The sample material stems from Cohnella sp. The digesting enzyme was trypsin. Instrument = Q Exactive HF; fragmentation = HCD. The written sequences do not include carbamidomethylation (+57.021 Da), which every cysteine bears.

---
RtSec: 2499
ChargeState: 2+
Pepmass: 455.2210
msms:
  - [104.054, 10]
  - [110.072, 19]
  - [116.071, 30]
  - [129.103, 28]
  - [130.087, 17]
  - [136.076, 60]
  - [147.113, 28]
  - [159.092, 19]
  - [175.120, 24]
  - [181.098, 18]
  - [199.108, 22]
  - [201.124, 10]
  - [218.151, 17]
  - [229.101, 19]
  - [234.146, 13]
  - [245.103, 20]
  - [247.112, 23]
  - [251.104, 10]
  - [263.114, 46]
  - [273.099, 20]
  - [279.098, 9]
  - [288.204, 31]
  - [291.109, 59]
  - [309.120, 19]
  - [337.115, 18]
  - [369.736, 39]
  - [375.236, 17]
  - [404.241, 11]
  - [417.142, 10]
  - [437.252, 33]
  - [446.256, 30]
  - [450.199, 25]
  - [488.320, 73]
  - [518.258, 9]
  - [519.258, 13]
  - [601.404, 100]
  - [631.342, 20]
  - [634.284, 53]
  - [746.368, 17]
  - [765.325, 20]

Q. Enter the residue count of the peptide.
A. Peptide length = 7 residues.

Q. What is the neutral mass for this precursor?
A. It comes to 908.427 Da, via (m/z − 1.00728) × 2.

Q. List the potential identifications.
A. YDIDDIR
Confidence: firm
Lower-ranked matches: nothing close

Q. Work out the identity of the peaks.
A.
175.12 → y1 +R
288.20 → y2 +I
518.26 → y4 +DD
631.34 → y5 +I
746.37 → y6 +D
279.10 → b2 +YD
251.10 → a2
136.08 → immonium Y

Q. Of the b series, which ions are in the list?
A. b2.

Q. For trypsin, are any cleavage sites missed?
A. There are none.